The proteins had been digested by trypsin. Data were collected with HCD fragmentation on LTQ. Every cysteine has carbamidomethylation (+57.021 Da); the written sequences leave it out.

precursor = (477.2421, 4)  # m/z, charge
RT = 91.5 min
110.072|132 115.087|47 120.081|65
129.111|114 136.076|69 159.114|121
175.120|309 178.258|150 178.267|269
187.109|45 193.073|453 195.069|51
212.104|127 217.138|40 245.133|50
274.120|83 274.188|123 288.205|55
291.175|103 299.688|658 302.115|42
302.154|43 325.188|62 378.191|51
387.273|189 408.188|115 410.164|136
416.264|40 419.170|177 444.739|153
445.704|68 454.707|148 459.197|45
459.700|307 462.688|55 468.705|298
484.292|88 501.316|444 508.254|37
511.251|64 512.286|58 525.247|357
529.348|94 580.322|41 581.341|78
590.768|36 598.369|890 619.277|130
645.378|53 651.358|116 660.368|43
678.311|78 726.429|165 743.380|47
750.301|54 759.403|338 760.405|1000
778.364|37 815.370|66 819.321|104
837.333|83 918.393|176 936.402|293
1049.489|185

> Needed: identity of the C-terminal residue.
Arginine [R].

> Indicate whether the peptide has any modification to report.
No, nothing to report.

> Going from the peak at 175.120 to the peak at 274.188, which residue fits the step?
The separation is 99.068, consistent with valine (V) at residue mass 99.068.

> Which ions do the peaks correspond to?
y_5 (598.369), y_5++ (299.688), y_4 (501.316), b_10++ (525.247), y_1 (175.120), b_9-H2O++ (459.700), b_9++ (468.705), b_9 (936.402), y_3 (387.273), b_10 (1049.489), b_8++ (419.170), b_9-H2O (918.393), y_7 (726.429), b_8-H2O++ (410.164), immonium H (110.072), b_12++ (619.277), int(PN) (212.104), y_2 (274.188), int(SV-CO) (159.114), b_8-H2O (819.321), y_5-NH3++ (291.175), y_4-NH3 (484.292), b_8 (837.333), y_5-NH3 (581.341), int(PNI) (325.188), b_7 (750.301), int(LM) (245.133), int(SV) (187.109), int(LMG) (302.154), int(LM-CO) (217.138), b_11++ (590.768)

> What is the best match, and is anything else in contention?
ASHEHGMSVLMGAPNIVR
Reliability: confident, 99%
Close rivals: none close

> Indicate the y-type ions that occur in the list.
y1, y2, y3, y4, y5 and y7.

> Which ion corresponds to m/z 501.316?
m/z 501.316 is due to y_4, that is, the last 4 residues (NIVR), charge 1+.

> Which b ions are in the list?
b7, b8, b9, b10, b11 and b12.

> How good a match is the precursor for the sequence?
m/z (calc) = 477.2410; error = +2.3 ppm.